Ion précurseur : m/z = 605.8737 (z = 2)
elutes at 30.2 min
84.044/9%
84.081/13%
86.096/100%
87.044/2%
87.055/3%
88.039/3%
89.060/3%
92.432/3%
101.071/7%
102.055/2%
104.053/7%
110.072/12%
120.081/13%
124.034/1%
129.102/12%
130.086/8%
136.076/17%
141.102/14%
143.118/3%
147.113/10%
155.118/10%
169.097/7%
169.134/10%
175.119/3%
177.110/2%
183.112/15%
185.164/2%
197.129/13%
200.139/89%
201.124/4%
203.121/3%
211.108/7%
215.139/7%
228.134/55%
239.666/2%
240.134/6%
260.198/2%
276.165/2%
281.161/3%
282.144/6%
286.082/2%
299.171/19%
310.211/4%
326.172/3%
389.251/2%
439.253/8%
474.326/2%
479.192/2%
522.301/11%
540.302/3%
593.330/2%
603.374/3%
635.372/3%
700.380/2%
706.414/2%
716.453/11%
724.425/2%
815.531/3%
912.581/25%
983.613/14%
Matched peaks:
147.11: y_1
260.20: y_2
474.33: y_4
603.37: y_5
716.45: y_6
815.53: y_7
912.58: y_8
983.61: y_9
228.13: b_2
299.17: b_3
129.10: y_1-H2O
130.09: y_1-NH3
211.11: b_2-NH3
281.16: b_3-H2O
282.14: b_3-NH3
87.06: a_1
200.14: a_2
141.10: AP-CO internal
169.10: AP internal
169.13: PV-CO internal
197.13: PV internal
215.14: TI internal
310.21: PVI internal
439.25: PVIE internal
540.30: PVIET internal
84.04: immonium E-H2O
84.08: immonium K-NH3
86.10: immonium L/I
102.06: immonium E
Candidate: NIAPVIETILK, very high
Molecular formula: C56H99N13O16; Matched intensity: 75%; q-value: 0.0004; Precursor neutral mass: 1209.733 Da; Order not fixed by the main ion series: N1-I2, T8-I9

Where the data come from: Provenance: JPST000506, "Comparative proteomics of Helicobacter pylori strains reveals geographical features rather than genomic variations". Sample conditions: organism: Helicobacter pylori. Digestion was done with trypsin.